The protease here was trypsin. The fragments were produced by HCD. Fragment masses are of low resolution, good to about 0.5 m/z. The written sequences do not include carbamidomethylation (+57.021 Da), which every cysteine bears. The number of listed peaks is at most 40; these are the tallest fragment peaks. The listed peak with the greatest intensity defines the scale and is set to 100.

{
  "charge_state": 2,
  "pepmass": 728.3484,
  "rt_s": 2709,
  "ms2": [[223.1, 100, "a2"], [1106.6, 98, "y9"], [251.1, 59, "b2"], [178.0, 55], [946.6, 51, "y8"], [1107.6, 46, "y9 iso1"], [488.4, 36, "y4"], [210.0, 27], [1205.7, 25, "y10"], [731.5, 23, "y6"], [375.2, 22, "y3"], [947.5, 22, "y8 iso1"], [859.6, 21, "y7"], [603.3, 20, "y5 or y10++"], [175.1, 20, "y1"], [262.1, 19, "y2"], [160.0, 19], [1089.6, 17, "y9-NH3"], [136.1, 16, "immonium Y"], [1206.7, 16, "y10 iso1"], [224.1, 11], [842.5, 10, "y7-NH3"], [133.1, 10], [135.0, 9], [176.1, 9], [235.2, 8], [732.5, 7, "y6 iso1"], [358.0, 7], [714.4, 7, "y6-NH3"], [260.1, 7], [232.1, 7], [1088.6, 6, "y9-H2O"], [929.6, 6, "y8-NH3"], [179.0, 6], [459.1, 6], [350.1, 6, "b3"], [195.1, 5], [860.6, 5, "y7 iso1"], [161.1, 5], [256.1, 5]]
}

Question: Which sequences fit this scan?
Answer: SYVCSQQDILSR
Confidence: 99%

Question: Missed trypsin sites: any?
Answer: No missed cleavages.

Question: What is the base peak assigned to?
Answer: The signal at m/z 223.1 corresponds to a2, namely the first 2 residues (SY), charge 1+, minus CO.

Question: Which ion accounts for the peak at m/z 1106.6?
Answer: That peak, m/z 1106.6, is y9: the last 9 residues (CSQQDILSR), charge 1+.